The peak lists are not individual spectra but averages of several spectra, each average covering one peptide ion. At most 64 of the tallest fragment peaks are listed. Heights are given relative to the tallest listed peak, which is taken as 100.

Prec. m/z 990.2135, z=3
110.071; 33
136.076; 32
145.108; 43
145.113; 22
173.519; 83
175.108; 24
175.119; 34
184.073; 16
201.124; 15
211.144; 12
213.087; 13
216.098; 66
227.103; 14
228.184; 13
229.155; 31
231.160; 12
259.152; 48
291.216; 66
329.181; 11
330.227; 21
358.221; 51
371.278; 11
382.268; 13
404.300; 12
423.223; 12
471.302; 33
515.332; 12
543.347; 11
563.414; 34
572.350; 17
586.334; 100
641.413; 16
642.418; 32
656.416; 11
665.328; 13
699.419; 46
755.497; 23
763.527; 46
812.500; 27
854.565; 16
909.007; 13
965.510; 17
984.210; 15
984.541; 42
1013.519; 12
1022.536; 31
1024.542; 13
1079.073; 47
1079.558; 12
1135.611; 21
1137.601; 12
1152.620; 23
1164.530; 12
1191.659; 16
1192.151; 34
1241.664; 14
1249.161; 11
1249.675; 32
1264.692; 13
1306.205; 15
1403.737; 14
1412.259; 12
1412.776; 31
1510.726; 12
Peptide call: [iTRAQ4plex]-NVLDLLLNK[iTRAQ4plex]FENDC[Carbamidomethyl]NDSIK[iTRAQ4plex]K[iTRAQ4plex] - 99%
Modified residues: an iTRAQ 4-plex tag on the N-terminus, an iTRAQ 4-plex tag on K9, carbamidomethylation on C14, an iTRAQ 4-plex tag on K19 and an iTRAQ 4-plex tag on K20 | Chemical formula: C119[13C]12H218N32[15N]4O39S | Theoretical neutral mass: 2967.6187 Da | Matched intensity: 55% | Order not fixed by the main ion series: E11-D13, C14-D16, S17-I18
Interpreted peaks:
145.108  tag ion
201.124  internal SI
231.160  a1
259.152  b1
291.216  y1
330.227  a2
358.221  b2
382.268  y4++
471.302  b3
563.414  y2
586.334  b4
656.416  b9++
699.419  b5
763.527  y4
812.500  b6
909.007  b13++
965.510  y12++
984.210  parent-H2O+++
984.541  parent-NH3+++
1013.519  y13-H2O++
1022.536  y13++
1079.073  y14++
1079.558  y14++ iso1
1135.611  y15++
1152.620  y7
1192.151  y16++
1249.675  y17++
1306.205  y18++
1510.726  y10

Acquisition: Sample organism: Plasmodium falciparum. Acquired with HCD fragmentation.